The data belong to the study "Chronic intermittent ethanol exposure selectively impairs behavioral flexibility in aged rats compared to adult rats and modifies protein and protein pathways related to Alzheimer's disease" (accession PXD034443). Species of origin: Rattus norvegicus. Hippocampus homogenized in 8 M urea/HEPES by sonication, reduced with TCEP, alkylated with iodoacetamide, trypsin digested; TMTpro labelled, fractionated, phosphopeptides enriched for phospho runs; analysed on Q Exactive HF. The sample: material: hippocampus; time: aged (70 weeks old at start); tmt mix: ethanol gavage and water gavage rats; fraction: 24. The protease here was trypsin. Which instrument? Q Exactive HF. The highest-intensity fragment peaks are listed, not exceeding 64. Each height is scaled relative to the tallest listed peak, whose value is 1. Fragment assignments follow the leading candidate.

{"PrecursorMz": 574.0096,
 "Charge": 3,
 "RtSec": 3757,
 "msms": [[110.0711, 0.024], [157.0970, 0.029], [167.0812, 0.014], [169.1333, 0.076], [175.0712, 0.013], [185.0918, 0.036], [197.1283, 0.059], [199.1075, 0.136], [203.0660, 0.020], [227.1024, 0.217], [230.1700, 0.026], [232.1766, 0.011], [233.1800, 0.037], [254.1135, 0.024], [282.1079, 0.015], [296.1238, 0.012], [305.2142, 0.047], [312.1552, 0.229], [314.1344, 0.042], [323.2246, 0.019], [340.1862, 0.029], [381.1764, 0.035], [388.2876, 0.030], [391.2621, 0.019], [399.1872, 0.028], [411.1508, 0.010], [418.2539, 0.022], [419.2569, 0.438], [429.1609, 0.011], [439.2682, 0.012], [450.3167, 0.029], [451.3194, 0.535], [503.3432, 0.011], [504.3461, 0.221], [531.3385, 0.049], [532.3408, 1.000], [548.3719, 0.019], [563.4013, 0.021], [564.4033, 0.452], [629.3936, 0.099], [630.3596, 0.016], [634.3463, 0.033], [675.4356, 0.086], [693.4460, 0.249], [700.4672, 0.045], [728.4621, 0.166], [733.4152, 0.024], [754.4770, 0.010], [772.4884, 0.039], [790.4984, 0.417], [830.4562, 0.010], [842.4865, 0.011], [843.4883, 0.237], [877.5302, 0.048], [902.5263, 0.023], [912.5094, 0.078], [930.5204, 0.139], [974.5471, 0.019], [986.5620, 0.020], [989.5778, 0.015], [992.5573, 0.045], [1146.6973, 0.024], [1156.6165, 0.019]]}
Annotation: 451.3194 is y1 +K(+304.21), 564.4033 is y2 +L, 693.4460 is y3 +E, 790.4984 is y4 +P, 877.5302 is y5 +S, 439.2682 is y5(2+), 992.5573 is y6 +D, 419.2569 is b1 +(+304.21)-N, 532.3408 is b2 +I, 629.3936 is b3 +P, 728.4621 is b4 +V, 843.4883 is b5 +D, 930.5204 is b6 +S, 1156.6165 is b8 +PE, 675.4356 is y3-H2O, 772.4884 is y4-H2O, 974.5471 is y6-H2O, 912.5094 is b6-H2O, 391.2621 is a1, 504.3461 is a2, 700.4672 is a4, 902.5263 is a6, 157.0970 is int. SP-CO, 167.0812 is int. SP-H2O, 169.1333 is int. PV-CO, 175.0712 is int. DS-CO, 185.0918 is int. SP, 197.1283 is int. PV, 199.1075 is int. PE-CO, 203.0660 is int. DS, 227.1024 is int. PE, 296.1238 is int. SPE-H2O, 312.1552 is int. PVD, 314.1344 is int. SPE, 340.1862 is int. PEL, 399.1872 is int. PVDS, 429.1609 is int. DSPE, 305.2142 is tag ion
Match: (+304.21)-NIPVDSPELK(+304.21) (almost certain)
Chemical formula: C65[13C]14H132N14[15N]4O23 | Calculated monoisotopic mass: 1719.0064 Da | Precursor error: +0.3 ppm | Intensity explained: 91% | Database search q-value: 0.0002 | Precursor neutral mass: 1719.007 Da | Stretches of unproven order: none